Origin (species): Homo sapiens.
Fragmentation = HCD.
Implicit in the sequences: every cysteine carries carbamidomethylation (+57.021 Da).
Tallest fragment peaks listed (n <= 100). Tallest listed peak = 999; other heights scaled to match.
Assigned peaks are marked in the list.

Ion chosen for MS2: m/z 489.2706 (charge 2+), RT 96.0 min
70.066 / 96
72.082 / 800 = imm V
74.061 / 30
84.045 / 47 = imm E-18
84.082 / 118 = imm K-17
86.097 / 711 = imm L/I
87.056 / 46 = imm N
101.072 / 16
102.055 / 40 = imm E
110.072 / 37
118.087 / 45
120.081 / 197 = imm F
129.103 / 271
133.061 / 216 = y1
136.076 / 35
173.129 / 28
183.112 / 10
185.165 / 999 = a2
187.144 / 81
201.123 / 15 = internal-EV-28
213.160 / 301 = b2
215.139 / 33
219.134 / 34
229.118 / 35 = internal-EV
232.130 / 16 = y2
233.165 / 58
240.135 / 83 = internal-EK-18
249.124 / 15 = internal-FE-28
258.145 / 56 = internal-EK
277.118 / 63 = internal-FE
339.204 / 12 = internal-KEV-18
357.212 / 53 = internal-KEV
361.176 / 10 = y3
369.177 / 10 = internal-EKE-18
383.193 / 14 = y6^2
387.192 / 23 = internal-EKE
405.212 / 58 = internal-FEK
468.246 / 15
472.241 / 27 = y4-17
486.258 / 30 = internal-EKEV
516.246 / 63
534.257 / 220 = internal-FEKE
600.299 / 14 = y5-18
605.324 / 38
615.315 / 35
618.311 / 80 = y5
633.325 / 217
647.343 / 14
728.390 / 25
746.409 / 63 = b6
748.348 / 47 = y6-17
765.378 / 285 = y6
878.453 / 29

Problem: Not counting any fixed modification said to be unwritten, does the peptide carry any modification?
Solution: No modifications to list.

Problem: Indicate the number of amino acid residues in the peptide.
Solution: It contains 8 residues.

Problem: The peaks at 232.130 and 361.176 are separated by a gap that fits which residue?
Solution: The gap is 129.046, which matches glutamate (E), residue mass 129.043.

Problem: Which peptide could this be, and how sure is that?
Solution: VLFEKEVN (high, 99%)

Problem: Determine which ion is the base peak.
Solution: m/z 185.165: a2, the first 2 residues (VL), charge 1+, minus CO.

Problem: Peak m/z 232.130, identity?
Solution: For m/z 232.130, the assignment is y2: the last 2 residues (VN), charge 1+.

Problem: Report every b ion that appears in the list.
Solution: b2 and b6.

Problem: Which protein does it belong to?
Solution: Protein Niban 1 (NIBAN1, Q9BZQ8), residues 367 to 374.